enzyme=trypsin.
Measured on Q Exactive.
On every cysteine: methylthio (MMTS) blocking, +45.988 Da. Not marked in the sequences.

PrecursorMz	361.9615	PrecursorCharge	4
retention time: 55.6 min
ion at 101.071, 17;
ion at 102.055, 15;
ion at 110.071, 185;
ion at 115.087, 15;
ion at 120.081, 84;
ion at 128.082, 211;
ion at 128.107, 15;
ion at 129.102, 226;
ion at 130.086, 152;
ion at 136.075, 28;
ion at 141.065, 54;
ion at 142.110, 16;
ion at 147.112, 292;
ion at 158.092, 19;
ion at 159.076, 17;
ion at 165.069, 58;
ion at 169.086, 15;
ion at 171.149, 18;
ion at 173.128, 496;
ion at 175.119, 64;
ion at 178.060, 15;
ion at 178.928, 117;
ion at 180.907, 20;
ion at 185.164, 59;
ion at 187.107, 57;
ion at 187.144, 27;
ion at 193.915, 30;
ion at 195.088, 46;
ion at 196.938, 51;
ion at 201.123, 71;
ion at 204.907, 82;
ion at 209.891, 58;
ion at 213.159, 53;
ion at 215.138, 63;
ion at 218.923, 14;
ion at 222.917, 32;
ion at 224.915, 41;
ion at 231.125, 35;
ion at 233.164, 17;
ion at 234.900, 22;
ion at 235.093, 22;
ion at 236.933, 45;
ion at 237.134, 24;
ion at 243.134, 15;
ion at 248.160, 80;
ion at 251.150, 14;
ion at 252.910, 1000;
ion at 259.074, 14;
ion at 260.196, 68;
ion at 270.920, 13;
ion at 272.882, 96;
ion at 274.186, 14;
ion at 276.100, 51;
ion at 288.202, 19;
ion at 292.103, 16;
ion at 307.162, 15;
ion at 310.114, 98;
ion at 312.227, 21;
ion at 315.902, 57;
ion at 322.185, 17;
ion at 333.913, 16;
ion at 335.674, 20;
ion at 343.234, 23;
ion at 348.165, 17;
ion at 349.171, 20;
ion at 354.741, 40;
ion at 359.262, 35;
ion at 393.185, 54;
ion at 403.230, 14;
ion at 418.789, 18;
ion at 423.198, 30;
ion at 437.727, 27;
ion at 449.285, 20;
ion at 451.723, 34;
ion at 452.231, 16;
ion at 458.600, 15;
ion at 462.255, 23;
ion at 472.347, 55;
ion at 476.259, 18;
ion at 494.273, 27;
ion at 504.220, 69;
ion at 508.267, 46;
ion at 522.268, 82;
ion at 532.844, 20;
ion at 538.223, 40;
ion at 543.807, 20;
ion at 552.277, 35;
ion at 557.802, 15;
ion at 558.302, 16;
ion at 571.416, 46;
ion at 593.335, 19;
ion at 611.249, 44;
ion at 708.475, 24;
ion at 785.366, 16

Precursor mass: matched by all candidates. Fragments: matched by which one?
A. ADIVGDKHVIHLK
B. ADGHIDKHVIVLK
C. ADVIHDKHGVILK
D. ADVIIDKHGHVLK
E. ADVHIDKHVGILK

Answer B: ADGHIDKHVIVLK. The b and y ion matches total 3 for A, 10 for B, 5 for C, 4 for D and 6 for E.

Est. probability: 99%
Fragment ions: 110.071 [Imm-H]; 129.102 [y(1)-H2O]; 130.086 [y(1)-NH3]; 147.112 [y(1)]; 159.076 [a(2)]; 260.196 [y(2)]; 354.741 [y(6)²⁺]; 359.262 [y(3)]; 418.789 [y(7)²⁺]; 458.600 [y(12)³⁺]; 472.347 [y(4)]; 532.844 [y(9)²⁺]; 571.416 [y(5)]; 708.475 [y(6)]